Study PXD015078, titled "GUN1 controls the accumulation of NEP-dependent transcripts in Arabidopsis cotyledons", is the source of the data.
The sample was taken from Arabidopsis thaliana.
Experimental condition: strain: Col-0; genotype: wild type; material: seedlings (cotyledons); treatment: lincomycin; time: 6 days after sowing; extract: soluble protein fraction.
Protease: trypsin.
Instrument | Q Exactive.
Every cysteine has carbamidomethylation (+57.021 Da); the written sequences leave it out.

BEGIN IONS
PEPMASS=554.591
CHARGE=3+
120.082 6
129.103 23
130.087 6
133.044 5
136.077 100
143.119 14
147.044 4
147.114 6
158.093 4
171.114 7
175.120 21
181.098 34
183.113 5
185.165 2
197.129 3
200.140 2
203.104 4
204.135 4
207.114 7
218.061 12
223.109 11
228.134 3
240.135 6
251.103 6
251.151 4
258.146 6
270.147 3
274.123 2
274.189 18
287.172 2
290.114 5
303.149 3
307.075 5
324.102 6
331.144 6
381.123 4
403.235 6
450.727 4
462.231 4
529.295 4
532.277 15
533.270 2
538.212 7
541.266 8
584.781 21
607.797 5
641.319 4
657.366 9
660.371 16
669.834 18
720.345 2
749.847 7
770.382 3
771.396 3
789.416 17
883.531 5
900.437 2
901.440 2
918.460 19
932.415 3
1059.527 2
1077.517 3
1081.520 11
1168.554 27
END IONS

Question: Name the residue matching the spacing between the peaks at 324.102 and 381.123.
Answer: They sit 57.021 apart, and that matches glycine (G) (residue mass 57.021).

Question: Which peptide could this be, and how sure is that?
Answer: YCGISYEEKEEVR (0.99)

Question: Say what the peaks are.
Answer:
175.120,y1
274.189,y2
403.235,y3
532.277,y4
660.371,y5
789.416,y6
918.460,y7
1081.520,y8
541.266,y8++
1168.554,y9
584.781,y9++
641.319,y10++
669.834,y11++
749.847,y12++
324.102,b2
381.123,b3
158.093,y1-NH3
771.396,y6-H2O
900.437,y7-H2O
901.440,y7-NH3
450.727,y7-H2O++
143.119,internal GI-CO
171.114,internal GI
218.061,internal CG
223.109,internal SY-CO
240.135,internal EK-H2O
251.103,internal SY
258.146,internal EK
331.144,internal CGI
133.044,immonium C(cam)
136.077,immonium Y

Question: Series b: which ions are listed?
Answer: b2 and b3.

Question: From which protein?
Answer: 3'-5' exonuclease domain-containing protein / K homology domain-containing protein / KH domain-containing protein (At2g25910, A0A654EXC5), residues 169 to 181; it is shared, with other genes numbering 1.

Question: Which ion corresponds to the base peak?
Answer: Assignment for m/z 136.077: immonium Y, i.e. the immonium ion of tyrosine.

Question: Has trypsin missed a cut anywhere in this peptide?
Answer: 1, located after K9.